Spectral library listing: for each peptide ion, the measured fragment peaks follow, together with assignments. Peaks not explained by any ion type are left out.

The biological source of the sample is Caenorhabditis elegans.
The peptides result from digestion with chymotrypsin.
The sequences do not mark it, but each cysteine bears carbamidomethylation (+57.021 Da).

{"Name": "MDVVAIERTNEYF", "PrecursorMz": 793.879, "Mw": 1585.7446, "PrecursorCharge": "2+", "mzs": [136.076,166.086,171.113,219.080,244.092,247.075,265.119,293.113,314.172,318.149,329.150,346.144,385.209,417.218,445.212,516.250,829.384,958.428,1071.510,1101.574,1124.533,1129.567,1142.549,1230.616,1241.618,1258.612,1340.685,1455.712], "intensities": [46.4,10.9,5.0,13.2,4.1,90.8,5.5,7.5,8.3,6.6,10.3,51.6,6.2,5.1,4.5,5.7,19.7,32.5,45.7,5.0,5.7,6.7,100.0,30.2,45.5,34.6,12.7,8.0], "ann": ["imm Y","y1","int(VA)","a2","int(NE)","b2","int(EY-28)","int(EY)","int(DVV)","a3","y2","b3","int(DVVA)","a4","b4","b5","y6","y7","y8","a10","y9-18","b10","y9","a11","y10","b11","y11","y12"]}
P(correct): 99%

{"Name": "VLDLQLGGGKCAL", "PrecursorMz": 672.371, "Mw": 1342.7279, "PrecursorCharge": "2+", "mzs": [132.102,133.043,185.165,186.124,201.124,203.139,204.080,213.160,229.118,232.075,242.150,300.167,328.187,345.159,355.235,357.177,363.171,403.176,413.277,417.191,441.272,470.262,491.266,548.287,569.330,605.309,662.330,682.414,775.414,903.471,1016.558,1114.561,1131.583,1244.660], "intensities": [4.9,3.6,60.3,19.9,17.7,4.6,5.5,37.2,22.3,14.4,25.0,13.2,100.0,3.2,4.1,25.4,9.2,7.3,9.9,3.8,12.6,14.0,12.2,9.3,12.6,13.5,61.9,3.8,39.5,7.4,6.7,3.3,16.9,3.3], "ann": ["y1","imm C(cam)","a2","int(GK)","int(LD-28)","y2","int(CA-28)","b2","int(LD)","int(CA)","int(LQ)","int(GGGK)","b3","y3-18","int(LQL)","int(DLQ)","y3","int(GGKC)","a4","int(GKCA)","b4","int(LDLQ)","y4","y5","b5","y6","y7","b6","y8","y9","y10","y11-17","y11","y12"]}
P(correct): 99%

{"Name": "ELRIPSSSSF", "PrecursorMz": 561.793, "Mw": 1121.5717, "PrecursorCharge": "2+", "mzs": [120.080,147.077,157.061,166.086,175.071,215.139,235.108,243.134,253.118,381.226,399.235,484.324,494.309,512.319,611.268,678.394,696.405,755.442,765.426,783.437,842.473,852.457,870.468,929.506,939.486,957.498], "intensities": [66.5,7.4,8.0,100.0,13.7,13.9,10.2,8.5,59.7,8.1,23.8,6.1,28.8,21.3,7.1,13.6,17.3,21.6,18.4,26.1,37.8,38.7,31.2,29.6,18.0,20.6], "ann": ["imm F","int(SS-28)","int(SS-18)","y1","int(SS)","a2","y2-18","b2","y2","b3-18","b3","a4","b4-18","b4","y6","b6-18","b6","a7","b7-18","b7","a8","b8-18","b8","a9","b9-18","b9"]}
P(correct): 99%